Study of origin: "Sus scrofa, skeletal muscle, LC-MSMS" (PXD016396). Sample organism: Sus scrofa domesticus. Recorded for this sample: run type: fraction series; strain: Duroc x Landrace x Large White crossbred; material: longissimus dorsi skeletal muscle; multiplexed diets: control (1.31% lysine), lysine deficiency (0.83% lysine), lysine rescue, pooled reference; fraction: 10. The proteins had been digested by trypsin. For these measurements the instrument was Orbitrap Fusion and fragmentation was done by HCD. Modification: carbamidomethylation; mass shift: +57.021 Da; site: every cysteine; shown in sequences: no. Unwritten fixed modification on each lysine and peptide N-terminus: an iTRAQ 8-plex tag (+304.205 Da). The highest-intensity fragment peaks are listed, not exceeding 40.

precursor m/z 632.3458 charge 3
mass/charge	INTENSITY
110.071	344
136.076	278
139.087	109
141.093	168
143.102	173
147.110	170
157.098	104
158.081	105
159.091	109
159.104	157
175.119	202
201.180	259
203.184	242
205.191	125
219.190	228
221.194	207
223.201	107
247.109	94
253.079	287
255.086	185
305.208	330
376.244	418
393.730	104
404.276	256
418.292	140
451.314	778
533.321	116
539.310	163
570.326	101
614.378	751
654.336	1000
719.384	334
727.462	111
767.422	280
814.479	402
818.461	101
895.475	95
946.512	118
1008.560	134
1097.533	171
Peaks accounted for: y1 at 451.314 | y2 at 614.378 | y3 at 727.462 | b1 at 376.244 | b2 at 539.310 | b3 at 654.336 | b4 at 767.422 | b5 at 895.475 | b7 at 1097.533 | Y immonium at 136.076
Interpretation: AYDLQSDAIYK
Confidence: toss-up, 50%
Not ruled out: AYDLQSDALYK - toss-up, 50%